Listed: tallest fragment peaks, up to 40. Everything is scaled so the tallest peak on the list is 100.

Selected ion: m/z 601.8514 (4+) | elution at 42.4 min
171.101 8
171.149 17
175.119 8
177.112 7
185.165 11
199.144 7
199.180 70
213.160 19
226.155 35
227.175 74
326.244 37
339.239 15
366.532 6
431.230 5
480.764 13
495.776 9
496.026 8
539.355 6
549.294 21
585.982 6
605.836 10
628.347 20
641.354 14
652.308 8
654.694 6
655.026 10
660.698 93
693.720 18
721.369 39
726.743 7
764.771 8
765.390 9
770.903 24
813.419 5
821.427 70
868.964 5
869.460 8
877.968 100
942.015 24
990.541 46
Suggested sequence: LLVVPKLTVC[+57.0215]ALHVTQTARER (confidence 0.99)
Molecular formula: C106H186N32O29S | Matched intensity: 91% | Cleavages seen: 14 of 20 | Species: Drosophila melanogaster | Neutral mass: 2403.376 Da | Residues whose order the peaks leave open: T15-E20
Annotation:
171.101 8 ?
171.149 17 internal VV-CO
175.119 8 y1
177.112 7 ?
185.165 11 internal LV-CO
199.144 7 internal VV
199.180 70 a2
213.160 19 internal LV
226.155 35 internal PK
227.175 74 b2
326.244 37 b3
339.239 15 internal PKL
366.532 6 y9+++
431.230 5 y7++
480.764 13 y8++
495.776 9 ?
496.026 8 ?
539.355 6 internal PKLTV
549.294 21 y9++
585.982 6 ?
605.836 10 y10++
628.347 20 y16+++
641.354 14 y11++
652.308 8 ?
654.694 6 ?
655.026 10 ?
660.698 93 y17+++
693.720 18 y18+++
721.369 39 y12++
726.743 7 y19+++
764.771 8 ?
765.390 9 ?
770.903 24 y13++
813.419 5 ?
821.427 70 y14++
868.964 5 y15-H2O++
869.460 8 y15-NH3++
877.968 100 y15++
942.015 24 y16++
990.541 46 y17++

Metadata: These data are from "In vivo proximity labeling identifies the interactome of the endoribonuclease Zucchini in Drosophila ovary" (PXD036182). The sample was taken from Drosophila melanogaster. The sample: material: ovary; extract: streptavidin-enriched biotinylated peptides. The peptides come from proteins digested with trypsin. Spectra from Orbitrap Eclipse, fragmentation method HCD.